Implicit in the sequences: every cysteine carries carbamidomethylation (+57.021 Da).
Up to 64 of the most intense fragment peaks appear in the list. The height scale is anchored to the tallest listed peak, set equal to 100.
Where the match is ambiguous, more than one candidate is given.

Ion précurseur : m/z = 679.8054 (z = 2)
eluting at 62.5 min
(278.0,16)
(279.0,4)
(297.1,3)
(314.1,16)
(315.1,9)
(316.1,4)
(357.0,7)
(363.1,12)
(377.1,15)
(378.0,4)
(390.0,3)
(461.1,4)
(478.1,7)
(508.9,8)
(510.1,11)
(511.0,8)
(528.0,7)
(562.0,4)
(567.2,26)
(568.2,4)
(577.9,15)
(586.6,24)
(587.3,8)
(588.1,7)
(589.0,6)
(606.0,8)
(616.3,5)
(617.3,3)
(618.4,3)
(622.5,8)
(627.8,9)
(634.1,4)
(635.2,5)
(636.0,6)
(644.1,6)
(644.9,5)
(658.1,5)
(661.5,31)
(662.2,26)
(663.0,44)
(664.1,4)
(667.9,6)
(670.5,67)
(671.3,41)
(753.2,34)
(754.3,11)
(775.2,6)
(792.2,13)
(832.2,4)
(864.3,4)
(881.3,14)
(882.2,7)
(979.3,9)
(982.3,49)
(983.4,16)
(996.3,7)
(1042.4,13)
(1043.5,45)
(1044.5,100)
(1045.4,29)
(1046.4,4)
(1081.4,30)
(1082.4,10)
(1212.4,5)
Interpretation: NM(diox)VTQWGFSEK
Probability: 0.90
Modified residues: dioxidation on M2
Precursor error: -0.7 ppm
Cleavages seen: 8 of 10
From protein: ATP-dependent zinc metalloprotease FtsH (ftsH, Q8X9L0)
Precursor neutral mass: 1357.596 Da
Stretches of unproven order: N1-M2, S9-E10
Explained peaks: 278.0: b(2), 363.1: y(3), 377.1: b(3), 378.0: b(3) 13C, 461.1: b(4)-NH3, 478.1: b(4), 510.1: y(4), 567.2: y(5), 568.2: y(5) 13C, 588.1: b(5)-H2O, 606.0: b(5), 670.5: parent-H2O++, 753.2: y(6), 754.3: y(6) 13C, 775.2: b(6)-NH3, 792.2: b(6), 832.2: b(7)-NH3, 864.3: y(7)-NH3, 881.3: y(7), 882.2: y(7) 13C, 979.3: b(8)-NH3, 982.3: y(8), 983.4: y(8) 13C, 996.3: b(8), 1081.4: y(9), 1082.4: y(9) 13C, 1212.4: b(10)

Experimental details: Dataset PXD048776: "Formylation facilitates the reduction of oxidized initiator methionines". Taxon: Escherichia coli. Proteolysis: trypsin. The fragments were produced by CID. Fragment tolerance: 0.5 m/z.